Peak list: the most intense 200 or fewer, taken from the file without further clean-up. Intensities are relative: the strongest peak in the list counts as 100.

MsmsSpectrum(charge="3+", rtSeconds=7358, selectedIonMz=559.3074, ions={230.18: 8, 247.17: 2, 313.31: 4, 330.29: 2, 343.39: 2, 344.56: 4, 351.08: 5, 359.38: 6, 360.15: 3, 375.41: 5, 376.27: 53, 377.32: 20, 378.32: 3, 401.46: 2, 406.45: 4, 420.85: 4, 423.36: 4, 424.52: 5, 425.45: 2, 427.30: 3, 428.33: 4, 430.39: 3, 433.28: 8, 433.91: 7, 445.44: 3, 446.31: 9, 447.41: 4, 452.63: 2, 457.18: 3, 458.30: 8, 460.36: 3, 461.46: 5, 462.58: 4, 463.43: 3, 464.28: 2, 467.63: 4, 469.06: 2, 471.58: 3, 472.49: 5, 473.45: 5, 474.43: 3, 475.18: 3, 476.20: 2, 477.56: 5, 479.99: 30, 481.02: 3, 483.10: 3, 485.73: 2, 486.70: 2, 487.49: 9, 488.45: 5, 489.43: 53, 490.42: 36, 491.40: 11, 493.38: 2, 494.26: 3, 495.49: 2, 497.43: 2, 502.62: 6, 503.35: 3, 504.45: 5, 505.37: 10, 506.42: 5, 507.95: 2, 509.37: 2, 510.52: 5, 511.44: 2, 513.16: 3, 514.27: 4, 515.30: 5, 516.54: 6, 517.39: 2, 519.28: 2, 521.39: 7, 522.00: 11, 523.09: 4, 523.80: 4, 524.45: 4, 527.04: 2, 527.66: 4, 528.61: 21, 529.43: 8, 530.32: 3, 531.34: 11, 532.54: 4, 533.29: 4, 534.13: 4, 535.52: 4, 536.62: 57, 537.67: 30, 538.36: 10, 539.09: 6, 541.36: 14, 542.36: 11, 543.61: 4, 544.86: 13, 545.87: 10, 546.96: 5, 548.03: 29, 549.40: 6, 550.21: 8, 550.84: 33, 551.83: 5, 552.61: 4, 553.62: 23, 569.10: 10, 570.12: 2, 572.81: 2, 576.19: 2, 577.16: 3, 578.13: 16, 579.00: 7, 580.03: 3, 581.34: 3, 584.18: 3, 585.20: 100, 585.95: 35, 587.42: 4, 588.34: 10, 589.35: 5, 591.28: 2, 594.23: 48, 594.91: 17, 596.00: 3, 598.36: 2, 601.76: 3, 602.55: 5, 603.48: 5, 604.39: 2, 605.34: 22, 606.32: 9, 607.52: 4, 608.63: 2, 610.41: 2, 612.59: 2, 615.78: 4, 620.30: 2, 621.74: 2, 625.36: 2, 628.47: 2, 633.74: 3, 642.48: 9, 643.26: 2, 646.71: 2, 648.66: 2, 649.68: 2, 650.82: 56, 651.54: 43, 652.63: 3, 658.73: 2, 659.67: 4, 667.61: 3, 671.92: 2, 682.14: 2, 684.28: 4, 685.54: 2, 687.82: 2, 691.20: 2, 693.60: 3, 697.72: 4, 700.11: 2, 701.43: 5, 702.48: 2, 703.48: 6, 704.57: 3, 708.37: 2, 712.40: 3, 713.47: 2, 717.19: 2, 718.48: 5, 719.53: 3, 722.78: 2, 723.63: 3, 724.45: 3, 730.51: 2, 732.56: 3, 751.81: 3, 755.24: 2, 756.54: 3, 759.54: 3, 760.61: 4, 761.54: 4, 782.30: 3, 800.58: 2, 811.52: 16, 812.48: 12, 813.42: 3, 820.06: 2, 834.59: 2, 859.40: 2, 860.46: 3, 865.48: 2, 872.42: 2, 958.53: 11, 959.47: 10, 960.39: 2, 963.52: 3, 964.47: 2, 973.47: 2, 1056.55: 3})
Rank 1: [TMT6plex]-FDGYVFLDNK[TMT6plex], probability 99%
Elemental formula: C74[13C]8H120N14[15N]2O21; Precursor mass error: -1.2 ppm; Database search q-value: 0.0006; Source protein: Regulator of nonsense transcripts 3B (UPF3B, Q9BZI7); Species: Homo sapiens; Observed mass: 1674.900 Da; Stretches of unproven order: F1-G3
Fragment ions: {"376.27": "y1", "490.42": "y2", "605.34": "y3", "718.48": "y4", "433.28": "y5^2+", "549.40": "b3", "712.40": "b4", "811.52": "b5", "958.53": "b6", "479.99": "b6^2+", "536.62": "b7^2+", "594.23": "b8^2+", "588.34": "y3-17", "531.34": "b3-18", "650.82": "b9^2+ or y9^2+", "553.62": "p-18^3+", "491.40": "y2 isotope", "532.54": "b3-18 isotope", "606.32": "y3 isotope", "719.53": "y4 isotope"}

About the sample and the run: The sample material stems from Homo sapiens. Proteins were proteolysed with trypsin. The instrument was Orbitrap Fusion Lumos, and the fragmentation method was CID. Expect fragment mass errors of up to 0.5 m/z.